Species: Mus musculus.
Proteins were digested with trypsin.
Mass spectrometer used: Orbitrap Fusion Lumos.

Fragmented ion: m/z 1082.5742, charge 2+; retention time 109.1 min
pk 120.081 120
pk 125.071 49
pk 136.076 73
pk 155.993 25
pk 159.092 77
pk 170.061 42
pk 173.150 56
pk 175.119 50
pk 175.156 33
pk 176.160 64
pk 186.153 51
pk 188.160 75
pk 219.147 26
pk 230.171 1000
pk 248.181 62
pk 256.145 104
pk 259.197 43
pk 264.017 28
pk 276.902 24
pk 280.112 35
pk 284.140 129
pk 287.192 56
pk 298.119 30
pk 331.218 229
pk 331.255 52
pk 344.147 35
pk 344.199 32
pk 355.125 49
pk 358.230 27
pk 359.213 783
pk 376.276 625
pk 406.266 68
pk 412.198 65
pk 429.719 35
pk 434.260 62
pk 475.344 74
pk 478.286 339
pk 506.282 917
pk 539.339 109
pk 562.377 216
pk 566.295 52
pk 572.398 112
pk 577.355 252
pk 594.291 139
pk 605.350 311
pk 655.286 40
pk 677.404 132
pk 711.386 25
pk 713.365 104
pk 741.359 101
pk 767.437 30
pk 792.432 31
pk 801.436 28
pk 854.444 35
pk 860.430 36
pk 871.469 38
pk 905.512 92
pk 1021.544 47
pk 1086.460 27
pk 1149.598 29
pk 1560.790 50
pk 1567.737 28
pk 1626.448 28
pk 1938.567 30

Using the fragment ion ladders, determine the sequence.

Given a precursor m/z of 1082.5742 and a charge of 2+, the neutral mass equals 2163.134 Da.

y ladder, starting at 19.018 for water plus a proton, read from the C-terminus:
y1 376.276: +357.258 = K(+229.16)
y2 475.344: +99.068 = V
y3 562.377: +87.033 = S
y4 677.404: +115.027 = D
y5 792.432: +115.028 = D
y6 905.512: +113.080 = L/I
MH+ - last y ion: 1258.63 = unidentified residues

Starting from a proton (1.007), the b series reads from the N-terminus:
b1 359.213: +358.206 = E with the terminal +229.16
b2 506.282: +147.069 = F
b3 605.350: +99.068 = V

b 605.350 plus y 905.512 differs from the neutral mass plus two protons by 654.29 = unidentified residues

What the steps support is [TMT6plex]-EFV<654.29>LDDSVK[TMT6plex]; they leave the rest open. Any L could be I.

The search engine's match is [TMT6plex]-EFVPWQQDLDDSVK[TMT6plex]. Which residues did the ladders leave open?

- PWQQD: calculated 654.276, observed 654.29
Total: 2163.125 Da calculated, 2163.134 Da from the precursor.

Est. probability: 0.99
Assignments:
mz,ion
376.276,y1 +K[TMT6plex]
475.344,y2 +V
562.377,y3 +S
677.404,y4 +D
792.432,y5 +D
905.512,y6 +L
359.213,b1 +[TMT6plex]-E
506.282,b2 +F
605.350,b3 +V
566.295,y8-NH3++
331.218,a1
478.286,a2
577.355,a3
256.145,int(PW-CO)
284.140,int(PW)
344.147,int(DLD)
344.199,int(FVP)
412.198,int(PWQ)
655.286,int(PWQQD)
120.081,imm(F)
159.092,imm(W)
230.171,whole tag